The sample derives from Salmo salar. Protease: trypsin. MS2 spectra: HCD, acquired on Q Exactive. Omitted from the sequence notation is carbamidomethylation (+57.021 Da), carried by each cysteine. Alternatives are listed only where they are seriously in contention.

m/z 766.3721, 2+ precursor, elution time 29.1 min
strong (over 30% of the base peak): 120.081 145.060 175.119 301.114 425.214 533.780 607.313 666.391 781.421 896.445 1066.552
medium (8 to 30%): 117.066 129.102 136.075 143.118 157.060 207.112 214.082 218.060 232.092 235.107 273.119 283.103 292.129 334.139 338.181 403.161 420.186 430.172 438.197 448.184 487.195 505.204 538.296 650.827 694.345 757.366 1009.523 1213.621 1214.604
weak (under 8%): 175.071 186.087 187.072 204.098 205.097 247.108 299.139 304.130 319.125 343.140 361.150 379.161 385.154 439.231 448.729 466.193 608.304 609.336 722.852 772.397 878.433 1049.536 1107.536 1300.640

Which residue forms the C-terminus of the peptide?
Residue: arginine (R).

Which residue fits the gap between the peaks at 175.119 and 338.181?
The interval measures 163.062 and matches tyrosine (Y), residue mass 163.063.

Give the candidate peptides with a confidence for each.
SGSSFGIDDKLSYR [85%]; or SGSSFGIDDKVTYR [10%]
Different peptides fit this precursor.

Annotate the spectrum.
117.066: a2
120.081: immonium F
136.075: immonium Y
145.060: b2
157.060: int. SS-H2O
175.071: int. SS
175.119: y1
204.098: a3
205.097: int. FG
207.112: int. SF-CO
214.082: b3-H2O
232.092: b3
235.107: int. SF
292.129: int. SFG
301.114: b4-H2O
319.125: b4
338.181: y2
379.161: int. GSSF
425.214: y3
438.197: a5
448.184: b5-H2O
448.729: y7++
466.193: b5
505.204: b6-H2O
533.780: y9++
538.296: y4
607.313: y10++
650.827: y11++
666.391: y5
694.345: y12++
722.852: y13++
757.366: precursor-H2O++
781.421: y6
878.433: y7-H2O
896.445: y7
1009.523: y8
1049.536: y9-NH3
1066.552: y9
1107.536: b11
1213.621: y10
1300.640: y11

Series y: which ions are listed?
y1, y2, y3, y4, y5, y6, y7, y8, y9, y10, y11, y12 and y13.

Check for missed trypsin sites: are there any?
1 (after K10).